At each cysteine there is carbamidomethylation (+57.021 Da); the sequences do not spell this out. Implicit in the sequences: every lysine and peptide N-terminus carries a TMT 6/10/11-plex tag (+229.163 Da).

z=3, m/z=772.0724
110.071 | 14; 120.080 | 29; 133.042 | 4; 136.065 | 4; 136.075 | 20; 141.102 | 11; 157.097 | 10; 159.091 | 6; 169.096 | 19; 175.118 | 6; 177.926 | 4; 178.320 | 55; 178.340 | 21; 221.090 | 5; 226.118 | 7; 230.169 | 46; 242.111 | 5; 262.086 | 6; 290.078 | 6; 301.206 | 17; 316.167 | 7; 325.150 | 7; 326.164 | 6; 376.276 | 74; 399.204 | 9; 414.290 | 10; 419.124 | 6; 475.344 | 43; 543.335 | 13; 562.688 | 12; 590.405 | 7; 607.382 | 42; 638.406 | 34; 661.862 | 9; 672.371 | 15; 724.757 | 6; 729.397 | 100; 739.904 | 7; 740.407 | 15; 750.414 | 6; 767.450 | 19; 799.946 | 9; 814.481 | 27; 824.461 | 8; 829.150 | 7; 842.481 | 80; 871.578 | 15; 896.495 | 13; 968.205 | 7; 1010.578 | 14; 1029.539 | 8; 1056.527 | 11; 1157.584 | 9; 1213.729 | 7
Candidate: AIEEGIPAFTCEEYVK - 99%
Chemical formula: C99[13C]8H166N20[15N]2O32S; Theoretical neutral mass: 2313.1968 Da; Precursor mass error: -0.6 ppm; Explained intensity: 68%; Cleavages seen: 14 of 15; Order not fixed by the main ion series: P7-A8
Peak assignments:
mz,ion
120.080,imm F
133.042,imm C(cam)
136.075,imm Y
141.102,int PA-CO
169.096,int PA
230.169,cleaved tag
262.086,int TC
290.078,int CE
301.206,b1
316.167,int PAF
376.276,y1
414.290,b2
419.124,int CEE
475.344,y2
543.335,b3
638.406,y3
672.371,b4
729.397,b5
750.414,y4-NH3
767.450,y4
814.481,a6
824.461,b6-H2O
842.481,b6
896.495,y5
1010.578,b8
1056.527,y6
1157.584,y7

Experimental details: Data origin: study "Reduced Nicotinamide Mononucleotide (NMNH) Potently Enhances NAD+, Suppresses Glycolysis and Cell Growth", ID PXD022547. The analysed material came from Homo sapiens. The sample: material: cultured cells. The sample was digested using trypsin. Fragmentation by HCD; spectra measured on Orbitrap Fusion Lumos.